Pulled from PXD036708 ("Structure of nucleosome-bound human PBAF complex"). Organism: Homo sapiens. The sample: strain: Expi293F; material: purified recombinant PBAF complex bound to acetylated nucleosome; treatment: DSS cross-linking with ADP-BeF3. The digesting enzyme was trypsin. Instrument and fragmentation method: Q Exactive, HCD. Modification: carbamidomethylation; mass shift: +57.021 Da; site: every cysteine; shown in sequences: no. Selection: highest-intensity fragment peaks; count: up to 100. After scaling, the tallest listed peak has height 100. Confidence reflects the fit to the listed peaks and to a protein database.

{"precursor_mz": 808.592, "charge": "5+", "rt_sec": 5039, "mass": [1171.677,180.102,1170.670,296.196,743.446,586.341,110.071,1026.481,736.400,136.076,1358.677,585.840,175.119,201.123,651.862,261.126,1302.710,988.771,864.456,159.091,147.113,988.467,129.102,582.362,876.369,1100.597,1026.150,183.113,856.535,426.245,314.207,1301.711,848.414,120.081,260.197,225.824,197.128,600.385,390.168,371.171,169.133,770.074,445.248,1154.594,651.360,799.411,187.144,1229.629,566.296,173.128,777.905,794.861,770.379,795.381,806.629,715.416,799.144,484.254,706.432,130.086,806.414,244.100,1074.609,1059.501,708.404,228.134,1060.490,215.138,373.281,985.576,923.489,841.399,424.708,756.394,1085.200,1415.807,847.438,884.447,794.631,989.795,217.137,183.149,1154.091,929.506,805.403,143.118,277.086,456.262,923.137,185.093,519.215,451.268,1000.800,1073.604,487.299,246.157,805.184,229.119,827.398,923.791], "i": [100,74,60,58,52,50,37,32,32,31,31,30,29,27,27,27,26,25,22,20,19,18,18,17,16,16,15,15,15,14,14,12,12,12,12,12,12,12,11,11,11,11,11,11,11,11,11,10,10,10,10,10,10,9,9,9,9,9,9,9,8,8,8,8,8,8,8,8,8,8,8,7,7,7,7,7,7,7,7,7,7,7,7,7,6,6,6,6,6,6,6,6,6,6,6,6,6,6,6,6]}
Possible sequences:
1. KICNHPYM[+15.9949]FQHIEESFSEHLGFTGGIVQGLDLYR (prob. 60%)
Marked peaks: 110.071 imm H, 1026.481 b(26)^3+i, 736.400 y(6), 136.076 imm Y, 175.119 y(1), 864.456 y(7), 1026.150 b(26)^3, 120.081 imm F, 1154.594 y(21)-H2O^2+i, 566.296 y(4), 1060.490 b(8), 847.438 y(7)-NH3, 1154.091 y(21)-H2O^2, 451.268 y(3), 805.184 parent-NH3^5